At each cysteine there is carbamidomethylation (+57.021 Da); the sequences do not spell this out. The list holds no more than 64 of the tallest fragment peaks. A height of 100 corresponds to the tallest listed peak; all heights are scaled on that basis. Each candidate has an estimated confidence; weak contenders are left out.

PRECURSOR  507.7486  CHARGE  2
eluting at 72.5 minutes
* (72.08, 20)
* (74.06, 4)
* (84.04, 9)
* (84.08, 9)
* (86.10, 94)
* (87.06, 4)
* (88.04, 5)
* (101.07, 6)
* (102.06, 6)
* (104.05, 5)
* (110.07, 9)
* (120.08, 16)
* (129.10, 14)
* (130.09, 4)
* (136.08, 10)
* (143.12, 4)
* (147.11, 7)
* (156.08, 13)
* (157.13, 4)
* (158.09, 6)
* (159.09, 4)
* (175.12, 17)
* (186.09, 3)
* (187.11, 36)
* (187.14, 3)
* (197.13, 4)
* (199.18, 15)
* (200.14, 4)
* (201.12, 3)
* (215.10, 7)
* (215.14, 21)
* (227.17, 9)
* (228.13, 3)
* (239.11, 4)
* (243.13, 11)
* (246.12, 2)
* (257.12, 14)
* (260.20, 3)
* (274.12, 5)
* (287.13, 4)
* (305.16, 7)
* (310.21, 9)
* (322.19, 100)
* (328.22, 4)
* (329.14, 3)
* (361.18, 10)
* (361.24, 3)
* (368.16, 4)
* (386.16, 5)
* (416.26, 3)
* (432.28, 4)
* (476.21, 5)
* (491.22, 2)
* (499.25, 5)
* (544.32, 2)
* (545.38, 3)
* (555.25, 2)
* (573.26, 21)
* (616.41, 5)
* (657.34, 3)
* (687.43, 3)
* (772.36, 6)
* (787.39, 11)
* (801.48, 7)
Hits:
1. IESWLETH: 75%
Neutral mass: 1013.483 Da
Assigned peaks: imm. L/I at 86.10, a2 at 215.14, y2 at 257.12, y1 at 156.08, b2 at 243.13, imm. E-H2O at 84.04, imm. H at 110.07, y6 at 772.36, imm. E at 102.06, y4 at 499.25, y3 at 386.16, y2-H2O at 239.11, y3-H2O at 368.16, imm. W at 159.09, imm. T at 74.06

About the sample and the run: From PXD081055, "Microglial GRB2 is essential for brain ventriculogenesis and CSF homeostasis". The sample was sourced from Mus musculus. Conditions of this sample: material: whole brain; genotype: wild type (Grb2 fl/fl control). The peptides result from digestion with trypsin. Measured on Q Exactive Plus (HCD).